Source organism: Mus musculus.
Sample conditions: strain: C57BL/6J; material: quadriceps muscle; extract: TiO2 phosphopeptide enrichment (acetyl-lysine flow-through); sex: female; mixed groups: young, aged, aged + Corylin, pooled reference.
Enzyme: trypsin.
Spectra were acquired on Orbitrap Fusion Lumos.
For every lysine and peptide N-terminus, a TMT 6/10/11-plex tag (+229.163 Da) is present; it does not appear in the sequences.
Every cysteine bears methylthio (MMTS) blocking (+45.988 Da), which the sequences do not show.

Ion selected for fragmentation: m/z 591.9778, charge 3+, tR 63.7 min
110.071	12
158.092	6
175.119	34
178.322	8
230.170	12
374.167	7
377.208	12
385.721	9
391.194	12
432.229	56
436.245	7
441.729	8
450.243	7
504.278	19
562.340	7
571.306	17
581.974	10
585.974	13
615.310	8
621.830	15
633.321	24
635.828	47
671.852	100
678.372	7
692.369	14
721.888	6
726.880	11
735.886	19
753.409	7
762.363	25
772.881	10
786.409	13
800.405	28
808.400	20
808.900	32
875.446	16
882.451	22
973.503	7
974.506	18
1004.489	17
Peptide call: SDLS[-18.0106]RELEEISER
Confidence: 85%
Alternative assignments: none of these [15%]
Elemental formula: C71[13C]4H125N20[15N]O28
Matched intensity: 76%
Backbone bonds with an ion: 10 of 12
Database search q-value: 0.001
Precursor neutral mass: 1772.912 Da
Order taken from the database: S1-D2, S4-R5
Labelled peaks: y1 175.119, y3 391.194, y4 504.278, y5 633.321, y6 762.363, y7 875.446, y8 1004.489, y10++ 615.310, y11++ 671.852, b2 432.229, b5++ 385.721, b6++ 450.243, b8++ 571.306, b9++ 635.828, b10++ 692.369, b11++ 735.886, b12++ 800.405, y1-NH3 158.092, y3-NH3 374.167, b5-NH3 753.409, b5-NH3++ 377.208, b6-NH3 882.451, b6-NH3++ 441.729, b11-H2O++ 726.880, prec-H2O+++ 585.974, cleaved tag 230.170